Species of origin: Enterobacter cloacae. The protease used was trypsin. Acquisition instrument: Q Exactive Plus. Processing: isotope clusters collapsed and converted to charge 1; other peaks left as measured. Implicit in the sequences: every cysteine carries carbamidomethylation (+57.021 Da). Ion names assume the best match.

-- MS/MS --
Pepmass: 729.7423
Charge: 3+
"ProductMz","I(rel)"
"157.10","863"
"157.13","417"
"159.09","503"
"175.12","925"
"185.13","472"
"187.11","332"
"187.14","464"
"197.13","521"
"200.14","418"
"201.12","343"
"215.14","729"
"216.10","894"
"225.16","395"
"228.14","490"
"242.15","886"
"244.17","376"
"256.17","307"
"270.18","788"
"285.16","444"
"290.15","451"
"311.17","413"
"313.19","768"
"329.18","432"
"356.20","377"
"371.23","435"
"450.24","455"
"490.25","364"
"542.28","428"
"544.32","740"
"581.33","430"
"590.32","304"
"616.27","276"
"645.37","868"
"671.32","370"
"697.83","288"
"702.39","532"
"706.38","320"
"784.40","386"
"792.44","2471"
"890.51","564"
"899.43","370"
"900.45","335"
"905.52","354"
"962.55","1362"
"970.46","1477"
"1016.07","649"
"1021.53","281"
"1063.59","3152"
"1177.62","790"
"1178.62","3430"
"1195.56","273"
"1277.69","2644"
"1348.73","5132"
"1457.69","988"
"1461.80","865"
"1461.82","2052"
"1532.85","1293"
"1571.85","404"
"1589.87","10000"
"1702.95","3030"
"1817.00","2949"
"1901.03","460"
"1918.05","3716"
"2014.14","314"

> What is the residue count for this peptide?
Its length is 22 residues.

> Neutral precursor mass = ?
Take the m/z, subtract 1.00728, multiply what remains by 3, and you get 2186.205 Da.

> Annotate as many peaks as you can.
244.17: y2; 544.32: y5; 645.37: y6; 792.44: y7; 905.52: y8; 962.55: y9; 1063.59: y10; 1178.62: y11; 1277.69: y12; 1348.73: y13; 1461.80: y14; 1532.85: y15; 1589.87: y16; 1702.95: y17; 1817.00: y18; 1918.05: y19; 1016.07: y20^2; 157.10: b2; 270.18: b3; 371.23: b4; 313.19: y3-H2O; 1571.85: y16-H2O; 1901.03: y19-NH3; 581.33: b6-NH3; 157.13: int. AI-CO; 185.13: int. AI; 187.14: int. LT-CO; 197.13: int. LT-H2O; 200.14: int. NL-CO; 215.14: int. LT; 216.10: int. TN; 228.14: int. NL; 242.15: int. LGA; 256.17: int. AIA; 285.16: int. NLG; 311.17: int. LTN-H2O; 329.18: int. LTN; 356.20: int. NLGA

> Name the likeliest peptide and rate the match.
GVLTNLGAIAVDTGIFTGRSPK
Confidence: almost certain

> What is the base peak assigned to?
The ion y16 gives the peak at m/z 1589.87; it corresponds to the last 16 residues (GAIAVDTGIFTGRSPK), charge 1+.

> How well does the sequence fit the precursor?
Computed m/z 729.7426, giving -0.4 ppm error.

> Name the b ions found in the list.
b2, b3 and b4.